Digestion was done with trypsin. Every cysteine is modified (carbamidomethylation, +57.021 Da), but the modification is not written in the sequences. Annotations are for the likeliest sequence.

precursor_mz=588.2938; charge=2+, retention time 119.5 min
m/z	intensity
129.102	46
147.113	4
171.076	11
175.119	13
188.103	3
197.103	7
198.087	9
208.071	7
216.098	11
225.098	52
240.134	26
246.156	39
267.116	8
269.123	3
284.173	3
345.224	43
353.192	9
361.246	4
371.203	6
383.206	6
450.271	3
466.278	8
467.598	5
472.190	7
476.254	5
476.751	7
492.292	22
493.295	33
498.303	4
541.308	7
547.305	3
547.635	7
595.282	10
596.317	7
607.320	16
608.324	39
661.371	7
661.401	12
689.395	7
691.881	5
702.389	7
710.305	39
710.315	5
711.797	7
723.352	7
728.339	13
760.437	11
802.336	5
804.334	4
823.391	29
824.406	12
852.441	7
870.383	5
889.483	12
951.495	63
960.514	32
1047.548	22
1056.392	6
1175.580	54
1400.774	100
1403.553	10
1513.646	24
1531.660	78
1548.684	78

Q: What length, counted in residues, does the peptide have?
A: Residues: 10.

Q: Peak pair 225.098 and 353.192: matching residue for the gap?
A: The match is lysine (K): gap 128.094, residue mass 128.095.

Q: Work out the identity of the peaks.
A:
* 175.119 = y1
* 197.103 = a2
* 225.098 = b2
* 246.156 = y2
* 353.192 = b3
* 466.278 = b4
* 476.254 = y8²⁺
* 595.282 = y5
* 710.315 = y6
* 823.391 = y7
* 951.495 = y8
* 1175.580 = prec

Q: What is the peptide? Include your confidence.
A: SHKIDFSDAR (confidence 99%)